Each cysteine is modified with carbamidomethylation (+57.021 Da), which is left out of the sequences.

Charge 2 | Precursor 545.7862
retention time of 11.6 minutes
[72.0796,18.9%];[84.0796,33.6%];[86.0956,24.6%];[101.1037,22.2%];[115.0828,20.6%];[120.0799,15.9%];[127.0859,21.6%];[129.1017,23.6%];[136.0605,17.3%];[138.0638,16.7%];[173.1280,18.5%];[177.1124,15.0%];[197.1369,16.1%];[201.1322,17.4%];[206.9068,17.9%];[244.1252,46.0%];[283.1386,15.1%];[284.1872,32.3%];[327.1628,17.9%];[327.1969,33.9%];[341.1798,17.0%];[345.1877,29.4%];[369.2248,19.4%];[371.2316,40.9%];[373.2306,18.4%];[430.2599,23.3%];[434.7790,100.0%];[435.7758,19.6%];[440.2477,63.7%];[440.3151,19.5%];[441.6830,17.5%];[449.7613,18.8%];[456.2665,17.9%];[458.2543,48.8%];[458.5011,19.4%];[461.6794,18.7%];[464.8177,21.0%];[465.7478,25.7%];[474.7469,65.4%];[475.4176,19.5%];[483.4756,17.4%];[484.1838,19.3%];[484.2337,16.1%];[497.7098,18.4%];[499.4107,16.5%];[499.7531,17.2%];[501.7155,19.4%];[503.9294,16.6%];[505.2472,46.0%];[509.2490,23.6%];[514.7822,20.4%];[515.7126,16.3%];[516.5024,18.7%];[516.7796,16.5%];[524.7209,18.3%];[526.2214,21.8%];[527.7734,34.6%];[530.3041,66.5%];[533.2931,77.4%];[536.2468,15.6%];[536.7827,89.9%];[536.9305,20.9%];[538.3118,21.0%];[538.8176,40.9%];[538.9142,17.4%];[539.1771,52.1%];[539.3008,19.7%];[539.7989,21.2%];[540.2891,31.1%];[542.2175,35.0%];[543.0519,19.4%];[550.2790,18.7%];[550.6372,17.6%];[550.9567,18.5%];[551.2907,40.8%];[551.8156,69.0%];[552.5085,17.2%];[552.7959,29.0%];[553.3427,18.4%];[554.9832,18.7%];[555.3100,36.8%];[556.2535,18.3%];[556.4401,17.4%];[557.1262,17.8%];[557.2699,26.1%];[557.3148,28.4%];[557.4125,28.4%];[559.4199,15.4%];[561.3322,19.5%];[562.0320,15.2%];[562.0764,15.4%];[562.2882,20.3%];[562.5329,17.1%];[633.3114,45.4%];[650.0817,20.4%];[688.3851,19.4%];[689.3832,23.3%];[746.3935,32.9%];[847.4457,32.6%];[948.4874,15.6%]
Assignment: AATTIQSGWR
Confidence: high
Modified residues: none | Elemental formula: C47H75N15O15 | Calculated monoisotopic mass: 1089.5567 Da | Precursor mass error: +1.0 ppm | Intensity explained: 21% | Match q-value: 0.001 | Observed mass: 1089.558 Da
Fragment matches: {"505.2472": "y4", "633.3114": "y5", "746.3935": "y6", "847.4457": "y7", "948.4874": "y8", "474.7469": "y8++", "244.1252": "b3", "458.2543": "b5", "465.7478": "y8-H2O++", "327.1628": "b4-H2O", "440.2477": "b5-H2O", "536.7827": "prec-H2O++", "86.0956": "L/I immonium"}

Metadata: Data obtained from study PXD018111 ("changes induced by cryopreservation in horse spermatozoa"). Material from Equus caballus was analysed. Sample conditions: material: spermatozoa; method: UHPLC-Q-TOF MS/MS, positive mode. Digestion enzyme: trypsin. Fragmentation used: CID.